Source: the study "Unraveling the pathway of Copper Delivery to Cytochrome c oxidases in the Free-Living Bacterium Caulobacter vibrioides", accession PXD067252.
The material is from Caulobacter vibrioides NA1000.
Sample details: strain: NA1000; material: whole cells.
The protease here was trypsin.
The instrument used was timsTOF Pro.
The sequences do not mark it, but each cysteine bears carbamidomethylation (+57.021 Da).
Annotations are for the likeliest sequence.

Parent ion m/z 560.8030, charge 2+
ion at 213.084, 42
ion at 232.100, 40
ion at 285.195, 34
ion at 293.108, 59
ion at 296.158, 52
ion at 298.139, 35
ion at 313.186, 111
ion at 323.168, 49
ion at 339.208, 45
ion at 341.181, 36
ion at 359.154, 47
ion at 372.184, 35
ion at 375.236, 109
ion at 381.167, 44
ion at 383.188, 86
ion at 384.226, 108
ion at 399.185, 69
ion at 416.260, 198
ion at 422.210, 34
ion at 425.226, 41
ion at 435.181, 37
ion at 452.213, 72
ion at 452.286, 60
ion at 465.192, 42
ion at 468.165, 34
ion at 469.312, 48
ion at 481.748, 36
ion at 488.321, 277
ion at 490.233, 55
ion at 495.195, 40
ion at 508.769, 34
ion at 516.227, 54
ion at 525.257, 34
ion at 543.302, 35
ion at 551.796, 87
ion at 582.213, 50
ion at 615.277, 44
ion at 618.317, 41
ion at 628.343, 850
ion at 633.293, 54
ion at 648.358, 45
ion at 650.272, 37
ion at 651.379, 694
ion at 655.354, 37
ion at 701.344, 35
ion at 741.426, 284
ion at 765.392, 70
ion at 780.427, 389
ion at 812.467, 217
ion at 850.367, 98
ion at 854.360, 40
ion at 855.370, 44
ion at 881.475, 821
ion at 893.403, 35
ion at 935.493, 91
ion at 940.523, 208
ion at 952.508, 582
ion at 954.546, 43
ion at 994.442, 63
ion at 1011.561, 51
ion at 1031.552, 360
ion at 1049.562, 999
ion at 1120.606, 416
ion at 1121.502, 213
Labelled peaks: 375.236 is y3+ +LSR, 488.321 is y4+ +I, 651.379 is y5+ +Y, 780.427 is y6+ +E, 881.475 is y7+ +T, 952.508 is y8+ +A, 1049.562 is y9+ +P, 341.181 is b4+, 633.293 is b6+ +EY, 935.493 is y8-NH3+, 1031.552 is y9-H2O+, 323.168 is b4-H2O+, 452.213 is b5-H2O+, 615.277 is b6-H2O+, 313.186 is a4+, 551.796 is parent-H2O++, 1120.606 is parent+, 399.185 is internal-PATE
Best hit: APATEYILSR - near certain, 99%
Calculated monoisotopic mass: 1119.5924 Da
Explained intensity: 58%
Bonds covered: 7 of 9
From protein: Aspartate/glutamate leucyltransferase (bpt, B8GVD8)
Protein's organism: Caulobacter vibrioides